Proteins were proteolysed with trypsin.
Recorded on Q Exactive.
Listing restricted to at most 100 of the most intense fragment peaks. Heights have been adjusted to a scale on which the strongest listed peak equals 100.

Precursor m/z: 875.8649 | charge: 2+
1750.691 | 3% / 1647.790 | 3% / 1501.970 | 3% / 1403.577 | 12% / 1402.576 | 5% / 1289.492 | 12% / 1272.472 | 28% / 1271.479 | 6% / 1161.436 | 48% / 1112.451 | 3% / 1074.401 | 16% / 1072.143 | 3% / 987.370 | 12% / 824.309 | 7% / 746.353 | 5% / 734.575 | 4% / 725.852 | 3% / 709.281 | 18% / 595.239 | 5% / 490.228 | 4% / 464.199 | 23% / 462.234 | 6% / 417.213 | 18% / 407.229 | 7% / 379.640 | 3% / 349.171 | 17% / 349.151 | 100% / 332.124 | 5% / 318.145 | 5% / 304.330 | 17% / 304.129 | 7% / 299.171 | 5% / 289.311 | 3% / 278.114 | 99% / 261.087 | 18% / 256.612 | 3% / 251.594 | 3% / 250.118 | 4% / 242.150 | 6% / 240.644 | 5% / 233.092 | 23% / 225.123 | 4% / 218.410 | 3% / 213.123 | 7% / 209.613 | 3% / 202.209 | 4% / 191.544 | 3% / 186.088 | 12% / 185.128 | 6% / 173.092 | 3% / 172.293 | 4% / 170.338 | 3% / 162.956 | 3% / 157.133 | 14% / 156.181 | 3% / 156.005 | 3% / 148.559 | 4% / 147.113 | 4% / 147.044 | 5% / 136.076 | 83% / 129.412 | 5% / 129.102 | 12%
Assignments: {"y1-18": 129.10, "immonium Y": 136.08, "y1": 147.11, "internal AL-28": 157.13, "internal AL": 185.13, "internal NA": 186.09, "internal LQ": 242.15, "a2": 250.12, "b2-17": 261.09, "b2": 278.11, "internal NAL": 299.17, "b3-17": 332.12, "b3": 349.15, "y3": 349.17, "b4": 462.23, "y4": 464.20, "y5": 595.24, "y6": 709.28, "b7-18": 746.35, "y7": 824.31, "y8": 987.37, "y9": 1074.40, "y10": 1161.44, "y11-18": 1271.48, "y11-17": 1272.47, "y11": 1289.49}
Peptide call: YNALQSSYDNMDSDK
ID confidence: 0.99
Modifications: none | Formula: C72H107N19O30S | Mass error: +0.0 ppm | Explained intensity: 74% | Backbone bonds with an ion: 12 of 14 | Order not shown by the fragments: Y1-N2, S13-D14